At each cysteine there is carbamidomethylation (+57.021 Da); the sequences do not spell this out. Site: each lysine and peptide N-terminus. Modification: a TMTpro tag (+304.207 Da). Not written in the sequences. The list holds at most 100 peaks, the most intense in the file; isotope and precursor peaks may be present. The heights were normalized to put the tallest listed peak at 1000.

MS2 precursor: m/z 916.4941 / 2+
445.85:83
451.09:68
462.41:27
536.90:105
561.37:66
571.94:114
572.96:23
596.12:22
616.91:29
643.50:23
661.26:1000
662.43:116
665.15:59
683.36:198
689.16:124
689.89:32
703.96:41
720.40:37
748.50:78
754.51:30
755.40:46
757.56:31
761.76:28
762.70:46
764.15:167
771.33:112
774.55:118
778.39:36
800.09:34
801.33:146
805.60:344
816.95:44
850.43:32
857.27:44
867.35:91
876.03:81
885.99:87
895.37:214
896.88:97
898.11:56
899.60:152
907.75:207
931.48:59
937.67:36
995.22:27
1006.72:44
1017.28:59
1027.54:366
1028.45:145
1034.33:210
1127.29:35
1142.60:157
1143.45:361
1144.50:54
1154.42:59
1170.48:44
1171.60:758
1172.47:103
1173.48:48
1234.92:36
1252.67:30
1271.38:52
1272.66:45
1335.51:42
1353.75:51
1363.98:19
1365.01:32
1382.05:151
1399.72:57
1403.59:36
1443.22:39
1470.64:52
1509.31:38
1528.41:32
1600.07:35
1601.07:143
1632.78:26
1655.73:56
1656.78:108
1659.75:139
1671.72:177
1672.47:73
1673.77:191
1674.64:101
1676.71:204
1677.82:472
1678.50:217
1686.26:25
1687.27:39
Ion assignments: 661.26 is y(3)+ +PLK, 1027.54 is y(6)+ +DNH, 1142.60 is y(7)+ +D, 571.94 is y(7)++, 1399.72 is y(9)+ +QE, 1470.64 is y(10)+ +A, 561.37 is b(3)+ +GAQ, 805.60 is b(5)+ +ED, 1034.33 is b(7)+ +DN, 1171.60 is b(8)+ +H, 643.50 is y(3)-H2O+, 1154.42 is b(8)-NH3+, 1353.75 is a(10)+, 907.75 is parent-H2O++, 1028.45 is y(6)+ isotope, 1172.47 is b(8)+ isotope
Likeliest peptide: GAQEDDNHPLK (99%)
Error: +0.8 ppm | Intensity explained: 38% | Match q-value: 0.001 | Source protein: Cytochrome P450 2C54 (Cyp2c54, Q6XVG2) | Protein positions: 271-281 | Protein's organism: Mus musculus | Observed mass: 1830.974 Da | Order not fixed by the main ion series: D6-N7, P9-K11

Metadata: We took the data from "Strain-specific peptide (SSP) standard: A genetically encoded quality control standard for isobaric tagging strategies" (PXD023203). The specimen is from Mus musculus. Conditions of this sample: material: liver; mixed channels: liver from 8 mouse strains (129S1/SvImJ, A/J, C57BL/6J, CAST/EiJ, NOD/ShiLtJ, NZO/HlLtJ, PWK/PhJ, WSB/EiJ). Digestion protease: trypsin. Setup: Orbitrap Eclipse, CID. Fragment tolerance: 0.5 m/z.